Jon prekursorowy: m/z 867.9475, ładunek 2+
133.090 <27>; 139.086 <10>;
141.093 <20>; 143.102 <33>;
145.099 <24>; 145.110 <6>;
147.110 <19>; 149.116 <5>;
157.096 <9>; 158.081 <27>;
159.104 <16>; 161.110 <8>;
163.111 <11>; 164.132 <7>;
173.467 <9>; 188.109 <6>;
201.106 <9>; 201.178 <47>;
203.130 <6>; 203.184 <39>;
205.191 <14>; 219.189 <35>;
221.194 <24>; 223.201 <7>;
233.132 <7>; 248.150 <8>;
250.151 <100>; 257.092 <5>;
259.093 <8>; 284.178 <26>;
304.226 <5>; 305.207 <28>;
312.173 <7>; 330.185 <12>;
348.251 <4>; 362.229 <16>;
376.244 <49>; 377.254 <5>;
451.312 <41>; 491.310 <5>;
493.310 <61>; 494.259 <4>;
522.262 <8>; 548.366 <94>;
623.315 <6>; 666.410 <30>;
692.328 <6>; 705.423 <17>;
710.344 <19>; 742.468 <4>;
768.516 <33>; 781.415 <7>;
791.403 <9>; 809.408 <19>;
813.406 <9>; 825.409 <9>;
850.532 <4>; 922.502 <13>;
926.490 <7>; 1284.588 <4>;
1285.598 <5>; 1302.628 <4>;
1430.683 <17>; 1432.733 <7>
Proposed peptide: [iTRAQ8plex]-GC[Carbamidomethyl]TSVIC[Carbamidomethyl]SDK[iTRAQ8plex] 90%
Elemental formula: C57[13C]14H123N19[15N]2O24S2; Precursor error: -5.6 ppm; Intensity explained: 15%; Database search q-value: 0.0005; Measured neutral mass: 1733.880 Da; Termini: one end was not made by the enzyme; Order taken from the database: C7-D9
Peaks accounted for:
362.23  b1
451.31  y1
522.26  b2
623.32  b3
692.33  b4-H2O
710.34  b4
781.42  a5
791.40  b5-H2O
809.41  b5
813.41  y4
922.50  b6
926.49  y5
1284.59  b9
1285.60  b9 M+1

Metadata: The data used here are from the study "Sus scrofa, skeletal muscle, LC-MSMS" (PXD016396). Origin (species): Sus scrofa domesticus. Conditions of this sample: run type: fraction series; strain: Duroc x Landrace x Large White crossbred; material: longissimus dorsi skeletal muscle; multiplexed diets: control (1.31% lysine), lysine deficiency (0.83% lysine), lysine rescue, pooled reference; fraction: 10. Proteolysis: trypsin. Mass spectrometer: Orbitrap Fusion. Fragmentation method: HCD.